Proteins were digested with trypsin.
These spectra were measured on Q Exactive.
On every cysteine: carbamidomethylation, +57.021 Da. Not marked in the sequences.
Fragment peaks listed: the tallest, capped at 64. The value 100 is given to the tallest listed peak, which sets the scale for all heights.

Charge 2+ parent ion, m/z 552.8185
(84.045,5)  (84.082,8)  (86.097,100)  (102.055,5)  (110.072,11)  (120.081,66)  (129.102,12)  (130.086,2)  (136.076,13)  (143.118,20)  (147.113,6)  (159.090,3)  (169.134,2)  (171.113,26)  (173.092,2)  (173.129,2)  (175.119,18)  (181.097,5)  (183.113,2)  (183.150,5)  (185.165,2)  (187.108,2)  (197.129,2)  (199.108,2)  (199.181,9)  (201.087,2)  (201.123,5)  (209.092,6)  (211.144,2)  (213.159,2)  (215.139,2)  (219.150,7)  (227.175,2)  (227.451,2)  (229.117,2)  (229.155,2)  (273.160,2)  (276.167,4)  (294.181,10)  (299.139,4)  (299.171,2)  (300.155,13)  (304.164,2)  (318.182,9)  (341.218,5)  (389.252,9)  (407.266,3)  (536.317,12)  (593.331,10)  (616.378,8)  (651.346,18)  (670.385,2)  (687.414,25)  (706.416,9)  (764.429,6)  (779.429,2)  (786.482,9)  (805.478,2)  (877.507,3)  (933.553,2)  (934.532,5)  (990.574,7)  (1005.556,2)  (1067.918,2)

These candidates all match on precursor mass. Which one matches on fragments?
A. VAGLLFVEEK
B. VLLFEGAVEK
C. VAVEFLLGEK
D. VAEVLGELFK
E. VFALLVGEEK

Pick D, VAEVLGELFK. Series b and y, matched ions: 8 for A, 3 for B, 5 for C, 11 for D and 3 for E.

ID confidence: very strong
Annotated peaks: Imm-L/I (86.097), Imm-F (120.081), b2 (171.113), a2 (143.118), b3 (300.155), y1-H2O (129.102), y4 (536.317), y2 (294.181), y5 (593.331), y6 (706.416), Imm-K-NH3 (84.082), y1 (147.113), Imm-E (102.055), Imm-E-H2O (84.045), y8 (934.532), int. EV-CO (201.123), y3 (407.266), int. EV (229.117), int. AE (201.087), y7 (805.478), int. VL-CO (185.165), y1-NH3 (130.086), y9 (1005.556), int. AE-CO (173.092), int. VL (213.159)
Further peaks fit a co-eluting peptide: LGFVANLLTR (2+), giving y1 (175.119), y2 (276.167), b3 (318.182), y3 (389.252), y5 (616.378), y6 (687.414), y7 (786.482), y8 (933.553), y9 (990.574)